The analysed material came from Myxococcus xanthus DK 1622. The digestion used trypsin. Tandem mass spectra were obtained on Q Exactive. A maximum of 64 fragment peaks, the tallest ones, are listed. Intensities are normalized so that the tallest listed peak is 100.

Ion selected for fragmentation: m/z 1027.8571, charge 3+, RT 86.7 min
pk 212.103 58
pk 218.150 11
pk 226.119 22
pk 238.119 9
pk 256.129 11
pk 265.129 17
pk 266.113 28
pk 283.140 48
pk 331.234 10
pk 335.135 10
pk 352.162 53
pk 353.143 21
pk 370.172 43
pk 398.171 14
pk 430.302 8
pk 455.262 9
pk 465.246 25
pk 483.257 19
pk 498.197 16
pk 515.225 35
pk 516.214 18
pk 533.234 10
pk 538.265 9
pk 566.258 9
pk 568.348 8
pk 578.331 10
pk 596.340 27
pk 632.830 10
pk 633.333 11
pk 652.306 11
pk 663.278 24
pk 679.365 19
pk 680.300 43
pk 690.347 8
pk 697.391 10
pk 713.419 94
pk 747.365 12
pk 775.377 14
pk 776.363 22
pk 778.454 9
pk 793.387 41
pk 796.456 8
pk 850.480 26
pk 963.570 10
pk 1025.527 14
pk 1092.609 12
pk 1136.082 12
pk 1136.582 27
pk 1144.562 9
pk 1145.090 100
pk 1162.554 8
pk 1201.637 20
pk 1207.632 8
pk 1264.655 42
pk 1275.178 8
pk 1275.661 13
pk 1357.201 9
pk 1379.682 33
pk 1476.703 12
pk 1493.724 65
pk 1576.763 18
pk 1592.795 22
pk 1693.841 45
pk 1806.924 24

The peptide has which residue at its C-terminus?
That is lysine (K).

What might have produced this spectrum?
NPASYFLPQGSIITVNDGDEIHPGEVIAK [high]

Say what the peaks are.
1145.090 y22++, 713.419 y7, 1493.724 y14, 212.103 b2, 352.162 b4-H2O, 283.140 b3, 1693.841 y16, 680.300 b6, 370.172 b4, 1264.655 y12, 793.387 b7, 515.225 b5-H2O, 1379.682 y13, 266.113 b3-NH3, 596.340 int. PQGSII, 1136.582 y22-NH3++, 850.480 y8, 1806.924 y17, 663.278 b6-NH3, 1592.795 y15, 226.119 int. PQ, 776.363 b7-NH3, 353.143 b4-NH3, 1201.637 y23++, 483.257 int. PQGSI, 516.214 b5-NH3, 265.129 b3-H2O, 398.171 int. SYF, 775.377 b7-H2O, 1476.703 y14-NH3, 1092.609 y10, 1136.082 y22-H2O++, 747.365 y14++, 256.129 int. PAS, 633.333 y12++ isotope, 218.150 y2, 652.306 a6, 533.234 b5, 331.234 y3, 963.570 y9, 632.830 y12++, 566.258 int. PASYF, 238.119 int. PAS-H2O, 1207.632 y11, 1162.554 b11, 430.302 y4, 1275.178 y24++, 690.347 y13++

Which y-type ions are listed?
y2, y3, y4, y7, y8, y9, y10, y11, y12, y13, y14, y15, y16, y17, y22, y23 and y24.

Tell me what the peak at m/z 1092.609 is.
At m/z 1092.609 the ion is y10, which denotes the last 10 residues (EIHPGEVIAK), charge 1+.

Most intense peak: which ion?
At m/z 1145.090 the ion is y22++, which denotes the last 22 residues (PQGSIITVNDGDEIHPGEVIAK), charge 2+.